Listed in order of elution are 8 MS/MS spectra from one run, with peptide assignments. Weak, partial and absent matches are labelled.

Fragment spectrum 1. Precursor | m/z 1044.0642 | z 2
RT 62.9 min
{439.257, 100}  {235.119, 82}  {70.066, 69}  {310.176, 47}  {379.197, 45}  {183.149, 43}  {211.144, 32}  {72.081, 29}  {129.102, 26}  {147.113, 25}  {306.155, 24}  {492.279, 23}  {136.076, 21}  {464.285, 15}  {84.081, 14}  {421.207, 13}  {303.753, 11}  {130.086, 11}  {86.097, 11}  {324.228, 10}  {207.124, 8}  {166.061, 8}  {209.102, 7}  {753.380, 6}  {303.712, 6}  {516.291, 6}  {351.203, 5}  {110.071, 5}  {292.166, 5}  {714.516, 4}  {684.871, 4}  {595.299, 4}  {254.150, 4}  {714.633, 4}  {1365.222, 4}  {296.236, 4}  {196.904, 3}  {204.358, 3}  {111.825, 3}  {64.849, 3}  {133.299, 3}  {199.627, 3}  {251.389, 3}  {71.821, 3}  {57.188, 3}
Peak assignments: 147.113 [y1+] | 310.176 [y2+] | 595.299 [y5+] | 753.380 [y7+] | 379.197 [b4+] | 492.279 [b5+] | 129.102 [y1-H2O+] | 130.086 [y1-NH3+] | 292.166 [y2-H2O+] | 421.207 [y3-H2O+] | 254.150 [a3+] | 351.203 [a4+] | 464.285 [a5+] | 183.149 [internal-PL-CO] | 207.124 [internal-PH-CO] | 209.102 [internal-HA] | 211.144 [internal-PL] | 235.119 [internal-PH] | 306.155 [internal-PHA] | 324.228 [internal-PLL] | 439.257 [internal-PLLD] | 516.291 [internal-PHAPI] | 70.066 [immonium P] | 72.081 [immonium V] | 84.081 [immonium K-NH3] | 86.097 [immonium L/I] | 110.071 [immonium H] | 136.076 [immonium Y]
Candidate: (-17.03)-QAVPLLDPHAPIVGTGVEYK
Reliability: 0.85
Not ruled out: nothing close
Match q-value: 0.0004; Protein match: DNA-directed RNA polymerase subunit beta (rpoB, A0A3F3HHE0); Order not shown by the fragments: Q1-P4, L6-V13, G14-T15, G16-E18

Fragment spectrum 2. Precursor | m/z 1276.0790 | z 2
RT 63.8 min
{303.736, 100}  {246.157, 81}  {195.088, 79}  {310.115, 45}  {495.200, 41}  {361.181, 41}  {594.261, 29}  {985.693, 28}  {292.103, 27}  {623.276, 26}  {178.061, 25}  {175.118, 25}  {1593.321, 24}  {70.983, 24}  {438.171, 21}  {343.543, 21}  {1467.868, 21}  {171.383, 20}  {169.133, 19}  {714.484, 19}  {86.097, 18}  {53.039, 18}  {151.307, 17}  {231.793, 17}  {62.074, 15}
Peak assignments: 175.118 [y1+] | 246.157 [y2+] | 361.181 [y3+] | 623.276 [y5+] | 195.088 [b2+] | 310.115 [b3+] | 438.171 [b4+] | 495.200 [b5+] | 594.261 [b6+] | 292.103 [b3-H2O+] | 86.097 [immonium L/I]
Candidate: GHDQGVMSVLNGDTDAAFIFDDAR
Reliability: 0.90
Not ruled out: nothing close
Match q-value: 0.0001; Protein match: Periplasmic component (PhnD) (R53137_KAKDMLNK_00803, A0ABM9MUD6); Order not shown by the fragments: G1-H2, M7-I19, F20-D21

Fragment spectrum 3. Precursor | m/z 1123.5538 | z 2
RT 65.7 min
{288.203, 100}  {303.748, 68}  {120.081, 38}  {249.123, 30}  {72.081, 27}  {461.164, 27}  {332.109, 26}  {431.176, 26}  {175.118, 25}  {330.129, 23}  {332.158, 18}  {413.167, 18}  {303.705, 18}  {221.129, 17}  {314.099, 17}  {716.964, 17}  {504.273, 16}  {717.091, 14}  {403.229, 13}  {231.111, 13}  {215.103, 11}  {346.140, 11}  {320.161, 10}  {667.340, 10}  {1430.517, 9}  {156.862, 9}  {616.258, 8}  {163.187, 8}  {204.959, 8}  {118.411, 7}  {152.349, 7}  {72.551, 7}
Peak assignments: 175.118 [y1+] | 288.203 [y2+] | 403.229 [y3+] | 504.273 [y4+] | 667.340 [y5+] | 215.103 [b2+] | 330.129 [b3+] | 431.176 [b4+] | 413.167 [b4-H2O+] | 221.129 [internal-TF-CO] | 231.111 [internal-TF-H2O] | 249.123 [internal-TF] | 314.099 [internal-DDT-H2O] | 320.161 [internal-TFA] | 332.109 [internal-DDT] | 72.081 [immonium V] | 120.081 [immonium F]
Candidate: VDDTFTFASGIQSPIYTDLR
Reliability: 0.90
Not ruled out: nothing close
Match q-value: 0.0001; Protein match: Orotate phosphoribosyltransferase (pyrE, A0A3F3H3H5); Order not shown by the fragments: V1-D2, F5-I15

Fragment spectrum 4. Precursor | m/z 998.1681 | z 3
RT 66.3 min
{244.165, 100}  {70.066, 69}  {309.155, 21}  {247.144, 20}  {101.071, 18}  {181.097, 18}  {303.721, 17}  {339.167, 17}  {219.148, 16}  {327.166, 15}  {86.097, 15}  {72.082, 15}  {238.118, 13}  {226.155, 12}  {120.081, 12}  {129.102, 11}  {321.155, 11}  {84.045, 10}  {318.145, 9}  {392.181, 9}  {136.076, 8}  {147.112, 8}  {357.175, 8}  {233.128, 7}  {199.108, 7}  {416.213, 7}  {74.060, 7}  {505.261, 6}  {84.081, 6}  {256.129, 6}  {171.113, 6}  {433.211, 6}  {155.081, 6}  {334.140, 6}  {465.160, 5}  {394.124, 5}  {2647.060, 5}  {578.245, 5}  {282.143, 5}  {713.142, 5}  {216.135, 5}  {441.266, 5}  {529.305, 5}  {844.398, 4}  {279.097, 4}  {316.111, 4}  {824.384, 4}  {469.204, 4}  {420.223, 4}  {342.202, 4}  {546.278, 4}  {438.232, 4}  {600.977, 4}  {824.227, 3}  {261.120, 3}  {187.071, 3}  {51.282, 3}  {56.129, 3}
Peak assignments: 147.112 [y1+] | 74.060 [y1++] | 244.165 [y2+] | 416.213 [y4+] | 529.305 [y5+] | 844.398 [y8+] | 247.144 [b2+] | 433.211 [b4+] | 824.384 [b7+] | 129.102 [y1-H2O+] | 226.155 [y2-H2O+] | 321.155 [y6-NH3++] | 219.148 [a2+] | 155.081 [internal-GP] | 171.113 [internal-GI] | 181.097 [internal-PT-H2O] | 187.071 [internal-AD] | 199.108 [internal-PT] | 238.118 [internal-GPT-H2O] | 256.129 [internal-GPT] | 279.097 [internal-DY] | 309.155 [internal-PTQ-H2O] | 316.111 [internal-GEE] | 318.145 [internal-PYG] | 327.166 [internal-PTQ] | 334.140 [internal-FAD] | 342.202 [internal-DLI] | 357.175 [internal-GPTT] | 392.181 [internal-YDL] | 394.124 [internal-DYD] | 465.160 [internal-ADYD] | 505.261 [internal-YDLI] | 70.066 [immonium P] | 72.082 [immonium V] | 84.045 [immonium E-H2O] | 84.081 [immonium K-NH3] | 86.097 [immonium L/I] | 101.071 [immonium Q] | 120.081 [immonium F] | 136.076 [immonium Y]
Candidate: VFADYDLIVGPTTPTQPYGIGEEIGDPK
Reliability: 0.90
Not ruled out: nothing close
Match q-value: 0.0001; Protein match: Glutamyl-tRNA(Gln) amidotransferase subunit A (gatA, A0ABM9MRG3); Order not shown by the fragments: V1-F2, A3-D4, Y5-L7, I8-I20, G21-E23, G25-D26

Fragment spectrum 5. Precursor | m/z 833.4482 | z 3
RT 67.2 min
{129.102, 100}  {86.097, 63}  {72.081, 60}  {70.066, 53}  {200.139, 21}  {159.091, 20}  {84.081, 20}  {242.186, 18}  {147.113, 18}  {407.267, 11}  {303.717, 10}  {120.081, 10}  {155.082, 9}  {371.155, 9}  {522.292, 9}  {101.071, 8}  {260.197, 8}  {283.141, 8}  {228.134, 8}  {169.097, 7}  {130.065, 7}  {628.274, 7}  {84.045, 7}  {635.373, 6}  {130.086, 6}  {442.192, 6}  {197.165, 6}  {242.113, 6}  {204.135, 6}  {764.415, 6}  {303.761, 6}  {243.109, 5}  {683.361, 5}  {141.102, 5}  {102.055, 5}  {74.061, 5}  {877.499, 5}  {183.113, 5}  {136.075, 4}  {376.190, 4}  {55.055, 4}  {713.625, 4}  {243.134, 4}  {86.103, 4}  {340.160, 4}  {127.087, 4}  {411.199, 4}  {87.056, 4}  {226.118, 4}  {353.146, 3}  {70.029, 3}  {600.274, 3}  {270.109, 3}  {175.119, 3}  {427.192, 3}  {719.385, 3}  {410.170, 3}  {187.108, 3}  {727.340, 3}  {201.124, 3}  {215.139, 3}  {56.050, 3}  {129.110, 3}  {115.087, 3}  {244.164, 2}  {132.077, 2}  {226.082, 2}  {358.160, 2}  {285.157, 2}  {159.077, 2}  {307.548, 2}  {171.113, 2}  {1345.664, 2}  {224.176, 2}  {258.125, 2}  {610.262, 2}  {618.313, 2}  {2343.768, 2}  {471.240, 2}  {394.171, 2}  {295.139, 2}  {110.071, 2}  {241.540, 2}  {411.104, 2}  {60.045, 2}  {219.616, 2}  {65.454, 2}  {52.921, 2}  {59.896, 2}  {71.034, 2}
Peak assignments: 147.113 [y1+] | 74.061 [y1++] | 260.197 [y2+] | 407.267 [y3+] | 204.135 [y3++] | 522.292 [y4+] | 635.373 [y5+] | 764.415 [y6+] | 877.499 [y7+] | 242.186 [b2+] | 683.361 [b7+] | 129.102 [y1-H2O+] | 130.086 [y1-NH3+] | 224.176 [b2-H2O+] | 127.087 [internal-PG-CO] | 141.102 [internal-PA-CO] | 155.082 [internal-PG] | 169.097 [internal-PA] | 187.108 [internal-VS] | 200.139 [internal-QV-CO] | 215.139 [internal-LE-CO] | 226.118 [internal-GPA] | 228.134 [internal-QV] | 242.113 [internal-PGS] | 243.109 [internal-NQ] | 243.134 [internal-LE] | 258.125 [internal-AW] | 283.141 [internal-PAN] | 340.160 [internal-GPAN] | 358.160 [internal-ELD] | 371.155 [internal-PGSE] | 411.199 [internal-PANQ] | 442.192 [internal-PGSEA] | 628.274 [internal-PGSEAW] | 60.045 [immonium S] | 70.066 [immonium P] | 72.081 [immonium V] | 84.045 [immonium E-H2O] | 84.081 [immonium K-NH3] | 86.097 [immonium L/I] | 87.056 [immonium N] | 101.071 [immonium Q] | 102.055 [immonium E] | 120.081 [immonium F] | 159.091 [immonium W]
Candidate: KIPGSEAWVSGPANQVLELDFLK
Reliability: 0.90
Not ruled out: nothing close
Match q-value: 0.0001; Protein match: NADH-flavin reductase (YwnB) (FTRO_0012410, A0A3F3GYL7); Order not shown by the fragments: K1-I2, P3-A7, W8-V16

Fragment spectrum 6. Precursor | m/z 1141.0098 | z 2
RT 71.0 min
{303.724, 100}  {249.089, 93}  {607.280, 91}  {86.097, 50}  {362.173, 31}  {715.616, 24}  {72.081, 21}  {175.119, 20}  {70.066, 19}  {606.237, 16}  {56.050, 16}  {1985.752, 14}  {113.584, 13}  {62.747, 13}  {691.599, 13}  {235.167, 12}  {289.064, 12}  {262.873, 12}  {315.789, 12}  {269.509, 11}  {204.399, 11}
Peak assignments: 175.119 [y1+] | 607.280 [y5+] | 249.089 [b2+] | 362.173 [b3+] | 606.237 [b5+] | 70.066 [immonium P] | 86.097 [immonium L/I]
Candidate: M(+15.99)TLEDLAEADFFFQPGYDR
Reliability: 0.90
Not ruled out: nothing close
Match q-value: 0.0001; Order not shown by the fragments: M1-T2, E4-D5, L6-Q14, P15-D18

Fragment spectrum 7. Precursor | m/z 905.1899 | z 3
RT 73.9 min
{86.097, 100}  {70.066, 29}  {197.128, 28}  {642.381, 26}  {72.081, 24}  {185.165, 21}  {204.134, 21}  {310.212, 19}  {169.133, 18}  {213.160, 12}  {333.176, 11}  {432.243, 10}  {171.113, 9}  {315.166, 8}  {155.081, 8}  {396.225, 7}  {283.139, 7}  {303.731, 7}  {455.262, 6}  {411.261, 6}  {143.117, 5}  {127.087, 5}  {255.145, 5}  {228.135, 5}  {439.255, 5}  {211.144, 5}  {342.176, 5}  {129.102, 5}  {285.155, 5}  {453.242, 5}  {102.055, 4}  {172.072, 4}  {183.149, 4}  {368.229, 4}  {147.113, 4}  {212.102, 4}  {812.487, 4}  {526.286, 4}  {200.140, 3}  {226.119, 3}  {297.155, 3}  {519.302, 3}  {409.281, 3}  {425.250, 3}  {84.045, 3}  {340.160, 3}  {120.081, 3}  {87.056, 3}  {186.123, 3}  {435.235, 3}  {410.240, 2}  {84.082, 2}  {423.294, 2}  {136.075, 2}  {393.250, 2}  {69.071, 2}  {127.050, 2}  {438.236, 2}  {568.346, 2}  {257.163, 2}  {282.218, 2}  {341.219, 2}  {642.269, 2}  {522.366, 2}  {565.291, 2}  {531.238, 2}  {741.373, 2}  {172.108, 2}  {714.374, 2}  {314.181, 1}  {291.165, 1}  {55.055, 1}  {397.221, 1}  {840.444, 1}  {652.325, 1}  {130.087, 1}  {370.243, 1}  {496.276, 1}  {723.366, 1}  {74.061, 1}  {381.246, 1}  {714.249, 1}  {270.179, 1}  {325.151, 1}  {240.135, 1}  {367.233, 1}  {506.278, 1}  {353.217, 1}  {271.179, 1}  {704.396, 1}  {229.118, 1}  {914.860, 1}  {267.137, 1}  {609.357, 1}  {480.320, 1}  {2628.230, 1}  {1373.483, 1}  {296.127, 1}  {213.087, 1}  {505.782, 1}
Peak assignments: 147.113 [y1+] | 74.061 [y1++] | 204.134 [y2+] | 333.176 [y3+] | 432.243 [y4+] | 642.381 [y6+] | 812.487 [y8+] | 519.302 [y11++] | 213.160 [b2+] | 310.212 [b3+] | 409.281 [b4+] | 522.366 [b5+] | 129.102 [y1-H2O+] | 130.087 [y1-NH3+] | 186.123 [y2-H2O+] | 315.166 [y3-H2O+] | 185.165 [a2+] | 282.218 [a3+] | 127.087 [internal-GP-CO] | 143.117 [internal-AV-CO] | 155.081 [internal-GP] | 169.133 [internal-VP-CO] | 171.113 [internal-AV] | 172.072 [internal-GN] | 183.149 [internal-LP-CO] | 197.128 [internal-VP] | 200.140 [internal-NI-CO] | 211.144 [internal-LP] | 212.102 [internal-GPG] | 226.119 [internal-PGA] | 228.135 [internal-NI] | 229.118 [internal-VE] | 270.179 [internal-VLG] | 283.139 [internal-GPGA] | 285.155 [internal-LGN] | 341.219 [internal-AVLG] | 342.176 [internal-GLGN] | 381.246 [internal-GLPI] | 396.225 [internal-PGAGL] | 411.261 [internal-PVIT] | 423.294 [internal-LPIV] | 439.255 [internal-PIVE] | 496.276 [internal-PIVEG] | 526.286 [internal-PVITD] | 70.066 [immonium P] | 72.081 [immonium V] | 84.045 [immonium E-H2O] | 84.082 [immonium K-NH3] | 86.097 [immonium L/I] | 87.056 [immonium N] | 102.055 [immonium E]
Candidate: LVPVITDGSAVLGLGNIGPGAGLPIVEGK
Reliability: 0.90
Not ruled out: nothing close
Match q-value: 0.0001; Protein match: Malic enzyme (SfcA) (R53137_KAKDMLNK_00193, A0ABM9MMW9); Order not shown by the fragments: L1-V2, T6-G18, P19-A21, G22-L23, P24-I25

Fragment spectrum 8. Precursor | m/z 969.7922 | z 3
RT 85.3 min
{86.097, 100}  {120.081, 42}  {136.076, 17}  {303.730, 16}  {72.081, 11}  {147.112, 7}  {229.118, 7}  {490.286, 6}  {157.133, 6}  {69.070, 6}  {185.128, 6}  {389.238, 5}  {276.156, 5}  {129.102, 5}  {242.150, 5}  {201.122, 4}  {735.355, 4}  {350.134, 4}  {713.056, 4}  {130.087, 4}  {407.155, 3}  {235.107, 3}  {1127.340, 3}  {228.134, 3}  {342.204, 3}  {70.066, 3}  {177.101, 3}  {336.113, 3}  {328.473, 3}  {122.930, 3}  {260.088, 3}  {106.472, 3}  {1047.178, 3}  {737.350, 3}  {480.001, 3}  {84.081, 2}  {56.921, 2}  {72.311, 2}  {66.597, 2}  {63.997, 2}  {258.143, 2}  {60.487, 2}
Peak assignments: 147.112 [y1+] | 276.156 [y2+] | 389.238 [y3+] | 490.286 [y4+] | 185.128 [b2+] | 242.150 [b3+] | 129.102 [y1-H2O+] | 130.087 [y1-NH3+] | 258.143 [y2-H2O+] | 157.133 [a2+] | 201.122 [internal-DI-CO] | 228.134 [internal-LN] | 229.118 [internal-DI] | 235.107 [internal-FS] | 260.088 [internal-GSD] | 342.204 [internal-DII] | 350.134 [internal-FSD] | 407.155 [internal-FGSD] | 84.081 [immonium K-NH3] | 86.097 [immonium L/I] | 120.081 [immonium F] | 136.076 [immonium Y]
Candidate: ALGFGSDSDIIDIFSDGYDALNMTLEK
Reliability: 0.60
Not ruled out: nothing close

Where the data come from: The sample was sourced from Fructobacillus tropaeoli. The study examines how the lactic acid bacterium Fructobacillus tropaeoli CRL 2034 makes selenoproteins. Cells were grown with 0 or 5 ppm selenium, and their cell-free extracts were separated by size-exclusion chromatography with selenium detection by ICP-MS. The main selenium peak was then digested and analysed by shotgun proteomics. The protease here was trypsin. Instrument: Q Exactive HF, HCD.